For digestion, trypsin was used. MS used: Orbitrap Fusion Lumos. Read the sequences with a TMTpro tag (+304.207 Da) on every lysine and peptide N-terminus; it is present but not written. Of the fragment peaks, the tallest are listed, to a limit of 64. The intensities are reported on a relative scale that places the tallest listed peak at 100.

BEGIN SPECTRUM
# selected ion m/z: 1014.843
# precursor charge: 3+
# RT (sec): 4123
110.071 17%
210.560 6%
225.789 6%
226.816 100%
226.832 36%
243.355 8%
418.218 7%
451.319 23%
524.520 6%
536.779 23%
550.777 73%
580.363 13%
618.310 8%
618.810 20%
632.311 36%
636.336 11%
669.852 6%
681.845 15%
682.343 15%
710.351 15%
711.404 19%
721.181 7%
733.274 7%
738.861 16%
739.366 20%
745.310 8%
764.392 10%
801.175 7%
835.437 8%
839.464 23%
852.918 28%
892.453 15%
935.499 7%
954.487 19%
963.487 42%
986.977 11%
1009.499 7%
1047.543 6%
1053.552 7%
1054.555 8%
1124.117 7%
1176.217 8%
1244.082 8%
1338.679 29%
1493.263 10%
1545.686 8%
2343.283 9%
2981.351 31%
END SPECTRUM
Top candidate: EAMQAGAHYVGGLDPTSVDGAMEK (99%)
Modified residues: only the fixed ones | Molecular formula: C118[13C]14H210N30[15N]4O43S2 | Calculated monoisotopic mass: 3041.5084 Da | Cleavages seen: 17 of 23 | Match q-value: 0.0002 | Observed mass: 3041.507 Da
Peak labels:
110.071 imm. H
451.319 y1
550.777 b8 2+
580.363 y2
632.311 b9 2+
636.336 b3
669.852 y10 2+
681.845 b10 2+
682.343 b10 2+ 13C
710.351 b11 2+
711.404 y3
738.861 b12 2+
739.366 b12 2+ 13C
764.392 b4
835.437 b5
839.464 y5
852.918 b14 2+
892.453 b6
935.499 a7
954.487 y6
963.487 b7
986.977 b17-NH3 2+
1053.552 y7
1054.555 y7 13C
1338.679 y10